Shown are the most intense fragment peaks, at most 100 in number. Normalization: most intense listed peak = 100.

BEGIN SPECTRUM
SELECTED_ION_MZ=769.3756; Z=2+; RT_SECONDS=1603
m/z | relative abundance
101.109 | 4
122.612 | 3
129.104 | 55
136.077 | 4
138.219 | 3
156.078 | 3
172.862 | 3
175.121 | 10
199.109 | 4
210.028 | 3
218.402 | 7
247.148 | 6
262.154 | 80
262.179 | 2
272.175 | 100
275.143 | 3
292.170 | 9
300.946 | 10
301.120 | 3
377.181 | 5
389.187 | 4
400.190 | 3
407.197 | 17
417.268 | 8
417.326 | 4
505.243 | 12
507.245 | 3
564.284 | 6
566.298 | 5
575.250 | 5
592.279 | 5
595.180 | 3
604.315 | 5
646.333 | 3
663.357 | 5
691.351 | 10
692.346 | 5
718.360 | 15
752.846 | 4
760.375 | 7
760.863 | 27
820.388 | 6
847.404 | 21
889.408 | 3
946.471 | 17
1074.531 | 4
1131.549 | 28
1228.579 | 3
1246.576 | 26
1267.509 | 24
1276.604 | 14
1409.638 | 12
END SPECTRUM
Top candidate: KYDGQVENVQDSR (confidence 0.99)
PTMs: none
Precursor mass error: +12.9 ppm
Backbone bonds with an ion: 12 of 12
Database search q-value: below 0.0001
What each peak is:
m/z 175.121: y1
m/z 262.154: y2
m/z 377.181: y3
m/z 505.243: y4
m/z 604.315: y5
m/z 718.360: y6
m/z 847.404: y7
m/z 946.471: y8
m/z 1074.531: y9
m/z 1131.549: y10
m/z 1246.576: y11
m/z 1409.638: y12
m/z 292.170: b2
m/z 407.197: b3
m/z 592.279: b5
m/z 691.351: b6
m/z 820.388: b7
m/z 1276.604: b11
m/z 1228.579: y11-H2O
m/z 275.143: b2-NH3
m/z 389.187: b3-H2O
m/z 575.250: b5-NH3
m/z 101.109: a1
m/z 564.284: a5
m/z 663.357: a6
m/z 760.375: prec-H2O(2+)
m/z 760.863: prec-NH3(2+)
m/z 301.120: int(DGQ)
m/z 400.190: int(DGQV)
m/z 136.077: immonium Y

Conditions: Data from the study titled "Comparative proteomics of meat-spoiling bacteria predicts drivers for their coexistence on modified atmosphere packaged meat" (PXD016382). Experimental condition: material: bacterial cells; medium: meat simulation medium; time: exponential growth phase. Proteins were subjected to digestion with trypsin. The mass spectrometer used was Q Exactive HF-X, with HCD as the fragmentation method.